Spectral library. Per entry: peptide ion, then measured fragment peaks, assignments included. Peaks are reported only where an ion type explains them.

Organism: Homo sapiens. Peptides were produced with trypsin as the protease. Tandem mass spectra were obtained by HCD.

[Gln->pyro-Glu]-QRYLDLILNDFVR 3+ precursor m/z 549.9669
{120.0807, 16} imm(F)
{136.0754, 7} imm(Y)
{158.0919, 2} y1-NH3
{175.1192, 15} y1
{257.1599, 6} y2-NH3
{268.1404, 5} b2
{343.1605, 5} int LND
{377.1444, 6} int NDF
{421.2542, 24} y3
{536.2839, 9} y4
{544.2829, 6} b4
{633.2958, 8} y5-NH3
{650.3243, 30} y5
{659.3123, 100} b5
{746.3765, 5} y6-NH3
{763.4050, 31} y6
{772.3958, 41} b6
{857.4887, 10} a7
{885.4822, 15} b7
Confidence: 0.99

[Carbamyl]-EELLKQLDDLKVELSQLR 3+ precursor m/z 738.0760
{145.0598, 8} a1
{173.0547, 36} b1
{175.1179, 16} y1
{229.1169, 5} int LD
{242.1847, 13} int LK
{302.0963, 45} b2
{344.1437, 6} int LDD
{370.2433, 6} int LKQ
{387.1844, 6} a3
{415.1794, 36} b3
{485.2678, 5} int KQLD
{486.7918, 18} y8 2+
{503.2899, 22} y4
{528.2628, 7} b4
{543.3358, 7} y9 2+
{616.3733, 34} y5
{714.9006, 5} y12 2+
{745.4155, 69} y6
{769.9255, 5} y13-H2O 2+
{770.4202, 10} y13-NH3 2+
{778.9285, 8} y13 2+
{784.4120, 6} b6
{842.9766, 22} y14 2+
{844.4827, 100} y7
{899.5190, 8} y15 2+
{972.5768, 25} y8
{1085.6572, 5} y9
{1127.5507, 7} b9
{1200.6846, 6} y10
{1315.7141, 11} y11
{1428.7975, 7} y12
Confidence: 0.99